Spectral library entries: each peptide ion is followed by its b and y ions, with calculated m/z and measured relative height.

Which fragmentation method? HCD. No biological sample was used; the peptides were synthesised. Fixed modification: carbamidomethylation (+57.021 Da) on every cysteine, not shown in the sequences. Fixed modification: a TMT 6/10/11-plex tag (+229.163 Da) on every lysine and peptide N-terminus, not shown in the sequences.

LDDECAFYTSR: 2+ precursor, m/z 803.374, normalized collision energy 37
175.119	709	y1
262.151	210	y2
343.254	330	b1
363.199	170	y3
458.281	609	b2
526.262	190	y4
573.308	939	b3
673.330	160	y5
702.351	450	b4
744.367	190	y6
862.381	599	b5
904.398	350	y7
933.419	999	b6
1033.441	809	y8
1080.487	579	b7
1148.468	669	y9
1243.550	100	b8
1263.495	320	y10

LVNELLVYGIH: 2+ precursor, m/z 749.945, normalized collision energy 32
156.077	999	y1
269.161	120	y2
326.182	170	y3
343.254	110	b1
442.323	70	b2
489.246	230	y4
685.408	150	b4
798.492	240	b5
911.576	400	b6
1010.645	340	b7
1173.708	90	b8
1230.729	150	b9
1343.814	80	b10

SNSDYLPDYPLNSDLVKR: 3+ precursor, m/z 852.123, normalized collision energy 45
175.119	140	y1
317.202	80	b1
372.768	60	y4++
431.245	70	b2
518.277	70	b3
532.377	20	y2
631.445	20	y3
633.304	999	b4
635.888	40	y9++
717.419	10	y10++
744.529	110	y4
796.367	350	b5
859.556	20	y5
909.452	140	b6
946.588	30	y6
1060.631	40	y7
1121.531	80	b8
1173.715	30	y8
1270.768	60	y9
1433.831	20	y10
1645.911	10	y12

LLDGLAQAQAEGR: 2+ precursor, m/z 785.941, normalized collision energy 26
175.119	50	y1
232.140	280	y2
343.254	310	b1
361.183	20	y3
432.220	50	y4
456.338	200	b2
560.279	40	y5
571.365	999	b3
628.387	50	b4
631.316	60	y6
741.471	160	b5
759.374	70	y7
812.508	110	b6
830.411	150	y8
940.567	100	b7
943.496	40	y9
1000.517	909	y10
1011.604	70	b8
1115.544	200	y11
1139.662	70	b9
1210.699	40	b10
1228.628	230	y12
1339.742	130	b11
1396.763	40	b12

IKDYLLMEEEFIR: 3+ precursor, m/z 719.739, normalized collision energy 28
175.119	170	y1
288.203	20	y2
343.254	50	b1
350.760	60	b2++
408.273	999	b3++
435.271	100	y3
489.805	240	b4++
546.347	320	b5++
564.314	100	y4
602.889	360	b6++
668.409	180	b7++
693.357	120	y5
732.930	200	b8++
797.452	200	b9++
815.539	20	b3
822.399	130	y6
861.973	320	b10++
907.982	90	y12++
935.507	140	b11++
953.440	210	y7
978.602	20	b4
992.049	80	b12++
1066.524	180	y8
1091.687	30	b5
1179.608	90	y9
1342.671	310	y10
1457.698	30	y11

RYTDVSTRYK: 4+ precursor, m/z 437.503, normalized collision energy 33
376.276	999	y1
383.208	666	b4++
403.558	190	b8+++
432.742	143	b5++
442.264	500	y5++
476.258	143	b6++
491.798	761	y6++
539.339	309	y2
549.311	523	y7++
599.835	166	y8++
681.367	143	y9++